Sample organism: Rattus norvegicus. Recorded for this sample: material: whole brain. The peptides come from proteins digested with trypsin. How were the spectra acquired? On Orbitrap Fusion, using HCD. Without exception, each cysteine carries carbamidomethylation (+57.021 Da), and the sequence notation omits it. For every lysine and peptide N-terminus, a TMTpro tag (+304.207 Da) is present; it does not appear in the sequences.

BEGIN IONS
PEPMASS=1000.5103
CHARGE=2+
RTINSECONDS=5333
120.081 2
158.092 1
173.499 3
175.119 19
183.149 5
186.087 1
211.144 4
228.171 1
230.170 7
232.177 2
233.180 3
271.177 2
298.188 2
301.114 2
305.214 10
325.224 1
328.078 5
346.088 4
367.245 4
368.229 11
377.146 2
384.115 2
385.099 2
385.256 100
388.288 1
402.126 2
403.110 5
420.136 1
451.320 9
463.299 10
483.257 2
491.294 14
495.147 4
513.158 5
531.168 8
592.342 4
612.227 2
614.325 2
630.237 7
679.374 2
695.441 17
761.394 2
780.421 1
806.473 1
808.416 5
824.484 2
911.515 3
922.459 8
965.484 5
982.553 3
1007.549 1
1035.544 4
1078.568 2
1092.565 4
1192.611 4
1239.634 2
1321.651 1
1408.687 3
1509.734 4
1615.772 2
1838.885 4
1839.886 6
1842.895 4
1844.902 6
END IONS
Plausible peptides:
#1 WTSENIGFFGGDPLR (99%)
Modifications: only the fixed ones
Chemical formula: C86[13C]7H135N21[15N]2O26
Calculated monoisotopic mass: 1999.0124 Da
Matched intensity: 66%
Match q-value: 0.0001
Stretches of unproven order: G10-D12, P13-L14
Ion assignments: F immonium 120.081 | y_1-NH3 158.092 | y_1 175.119 | int(PL-CO) 183.149 | int(PL) 211.144 | y_2-NH3 271.177 | cleaved tag 305.214 | y_3-H2O 367.245 | y_3-NH3 368.229 | int(FGGD) 377.146 | y_3 385.256 | a_1 463.299 | y_4-NH3 483.257 | b_1 491.294 | b_2 592.342 | y_6 614.325 | b_3 679.374 | y_7 761.394 | a_4 780.421 | b_4 808.416 | b_5 922.459 | y_9 965.484 | a_6 1007.549 | b_6 1035.544 | y_10 1078.568 | b_7 1092.565 | y_11 1192.611 | b_8 1239.634 | y_12 1321.651 | y_13 1408.687 | y_14 1509.734 | b_12 1615.772